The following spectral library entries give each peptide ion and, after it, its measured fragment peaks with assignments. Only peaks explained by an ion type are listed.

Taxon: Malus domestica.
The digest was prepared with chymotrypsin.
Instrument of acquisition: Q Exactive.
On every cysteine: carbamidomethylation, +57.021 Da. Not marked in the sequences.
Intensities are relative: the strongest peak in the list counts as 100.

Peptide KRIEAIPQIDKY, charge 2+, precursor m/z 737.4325
136.08	3	Imm-Y
198.13	2	internal-PQ-CO
226.12	22	internal-PQ
244.13	11	internal-DK
268.18	1	b2-NH3
285.21	1	b2
293.15	2	y2-NH3
310.18	16	y2
339.21	6	internal-IPQ
357.22	2	internal-IDK
425.21	10	y3
454.23	12	internal-PQID
525.33	1	b9^2+
527.33	5	b4
538.30	6	y4
570.38	2	a5
582.33	13	internal-PQIDK
582.85	3	b10^2+
598.37	11	b5
683.46	23	a6
694.44	4	b6-NH3
711.46	71	b6
745.40	1	y6-H2O
763.41	25	y6
808.51	2	b7
908.58	6	a8
936.57	47	b8
1021.66	27	a9
1049.66	23	b9
1147.65	1	b10-NH3
1164.69	56	b10
1292.79	10	b11
1473.86	100	p
Estimated confidence: 0.99

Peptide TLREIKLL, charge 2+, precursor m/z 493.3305
74.06	6	a1
84.05	6	Imm-E-H2O
84.08	19	Imm-K-NH3
86.10	100	Imm-L/I
102.06	5	Imm-E
132.10	14	y1
187.15	10	a2
197.13	2	b2-H2O
215.14	4	b2
242.19	2	internal-IK
243.14	2	internal-EI
245.19	13	y2
483.26	2	b4-NH3
500.29	8	b4
527.34	4	internal-REIK
585.38	8	a5
613.37	22	b5
741.47	62	b6
826.56	15	a7
836.54	32	b7-H2O
854.56	53	b7
985.65	20	p
Estimated confidence: 0.98